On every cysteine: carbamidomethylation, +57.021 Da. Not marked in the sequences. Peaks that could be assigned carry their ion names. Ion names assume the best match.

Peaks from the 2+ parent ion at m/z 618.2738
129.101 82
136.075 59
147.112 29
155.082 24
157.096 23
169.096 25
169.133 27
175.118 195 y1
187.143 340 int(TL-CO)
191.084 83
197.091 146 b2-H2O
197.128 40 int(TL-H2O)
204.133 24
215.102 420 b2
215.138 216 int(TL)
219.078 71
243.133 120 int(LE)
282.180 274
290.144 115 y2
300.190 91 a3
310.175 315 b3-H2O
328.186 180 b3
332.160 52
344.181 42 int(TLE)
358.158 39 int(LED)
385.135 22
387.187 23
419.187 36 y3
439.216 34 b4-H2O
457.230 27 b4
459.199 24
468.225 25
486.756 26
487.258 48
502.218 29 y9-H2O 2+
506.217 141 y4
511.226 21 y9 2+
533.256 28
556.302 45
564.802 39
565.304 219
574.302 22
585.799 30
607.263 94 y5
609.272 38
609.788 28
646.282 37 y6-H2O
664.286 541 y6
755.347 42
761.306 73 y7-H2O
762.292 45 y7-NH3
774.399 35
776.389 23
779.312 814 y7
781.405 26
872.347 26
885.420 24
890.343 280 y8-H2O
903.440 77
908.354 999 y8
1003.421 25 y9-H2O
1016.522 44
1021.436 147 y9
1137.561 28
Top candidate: [+42.0106]-ATLEDGTSEDR 99%
Modified residues: acetylation on the N-terminus; Bonds covered: 9 of 10; Species: Caenorhabditis elegans; Order not fixed by the main ion series: A1-T2

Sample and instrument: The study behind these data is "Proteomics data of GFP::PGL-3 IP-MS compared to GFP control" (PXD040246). This sample is of Caenorhabditis elegans origin. Sample details: material: embryos; treatment: heat stress (26 °C); extract: GFP-Trap immunoprecipitation. The protein sample was treated with trypsin for digestion. Tandem mass spectra were obtained on Orbitrap Exploris 480 by means of HCD fragmentation.